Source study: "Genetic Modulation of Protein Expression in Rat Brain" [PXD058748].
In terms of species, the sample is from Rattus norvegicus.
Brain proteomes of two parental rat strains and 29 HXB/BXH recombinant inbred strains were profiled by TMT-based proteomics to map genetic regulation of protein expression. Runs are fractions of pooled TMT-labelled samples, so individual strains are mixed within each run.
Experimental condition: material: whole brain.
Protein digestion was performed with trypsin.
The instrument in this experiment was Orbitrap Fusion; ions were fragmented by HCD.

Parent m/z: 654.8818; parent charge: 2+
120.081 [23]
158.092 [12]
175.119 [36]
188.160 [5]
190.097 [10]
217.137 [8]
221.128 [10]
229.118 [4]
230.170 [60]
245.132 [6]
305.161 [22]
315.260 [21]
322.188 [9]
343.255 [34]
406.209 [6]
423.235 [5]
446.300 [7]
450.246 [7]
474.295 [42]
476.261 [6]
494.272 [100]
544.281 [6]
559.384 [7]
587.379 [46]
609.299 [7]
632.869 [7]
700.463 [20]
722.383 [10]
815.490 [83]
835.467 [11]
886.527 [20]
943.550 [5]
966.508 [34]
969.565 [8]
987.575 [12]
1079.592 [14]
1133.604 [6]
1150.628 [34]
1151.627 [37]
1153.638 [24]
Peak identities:
m/z 175.119: y1 +R
m/z 322.188: y2 +F
m/z 423.235: y3 +T
m/z 494.272: y4 +A
m/z 609.299: y5 +D
m/z 722.383: y6 +L
m/z 835.467: y7 +L
m/z 966.508: y8 +M
m/z 343.255: b1 +(tmt)-L
m/z 474.295: b2 +M
m/z 587.379: b3 +L
m/z 700.463: b4 +L
m/z 815.490: b5 +D
m/z 886.527: b6 +A
m/z 987.575: b7 +T
m/z 158.092: y1-NH3
m/z 305.161: y2-NH3
m/z 406.209: y3-NH3
m/z 476.261: y4-H2O
m/z 969.565: b7-H2O
m/z 315.260: a1
m/z 446.300: a2
m/z 559.384: a3
m/z 217.137: ML-CO internal
m/z 229.118: LD internal
m/z 245.132: ML internal
m/z 120.081: imm. F
m/z 230.170: cleaved tag
Sequence: (tmt)-LMLLDATFR - 0.99
Molecular formula: C57[13C]4H102N13[15N]O15S
Backbone bonds with an ion: 8 of 8
Precursor neutral mass: 1307.749 Da
Stretches of unproven order: none